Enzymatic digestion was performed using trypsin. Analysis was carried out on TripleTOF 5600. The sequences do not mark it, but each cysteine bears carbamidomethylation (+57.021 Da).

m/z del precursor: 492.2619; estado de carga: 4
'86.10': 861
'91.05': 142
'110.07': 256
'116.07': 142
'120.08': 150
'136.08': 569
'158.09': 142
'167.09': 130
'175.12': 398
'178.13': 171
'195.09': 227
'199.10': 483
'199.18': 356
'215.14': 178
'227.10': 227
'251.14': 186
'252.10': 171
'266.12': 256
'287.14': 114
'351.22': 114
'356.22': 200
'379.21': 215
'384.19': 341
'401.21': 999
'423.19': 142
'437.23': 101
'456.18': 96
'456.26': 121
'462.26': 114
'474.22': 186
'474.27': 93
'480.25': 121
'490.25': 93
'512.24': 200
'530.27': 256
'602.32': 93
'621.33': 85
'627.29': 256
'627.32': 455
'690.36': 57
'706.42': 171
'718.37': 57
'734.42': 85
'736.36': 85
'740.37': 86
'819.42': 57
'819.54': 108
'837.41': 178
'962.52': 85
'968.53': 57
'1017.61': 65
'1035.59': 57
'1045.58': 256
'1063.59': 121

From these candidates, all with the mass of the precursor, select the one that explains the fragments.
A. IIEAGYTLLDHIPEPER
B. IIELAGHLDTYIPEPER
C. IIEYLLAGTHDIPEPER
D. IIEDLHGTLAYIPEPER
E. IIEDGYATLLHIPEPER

Answer: B
Totals of matched b and y ions: 5 for A, 8 for B, 6 for C, 6 for D and 5 for E.

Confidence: 0.99
What each peak is:
L/I immonium: 86.10
H immonium: 110.07
Y immonium: 136.08
y1-NH3: 158.09
y1: 175.12
y2-NH3: 287.14
b3: 356.22
y3-NH3: 384.19
y3: 401.21
y4-H2O: 512.24
y4: 530.27
y5: 627.32
b7: 734.42
y13-H2O²⁺: 740.37
b9: 962.52
a10: 1035.59
b10-H2O: 1045.58
b10: 1063.59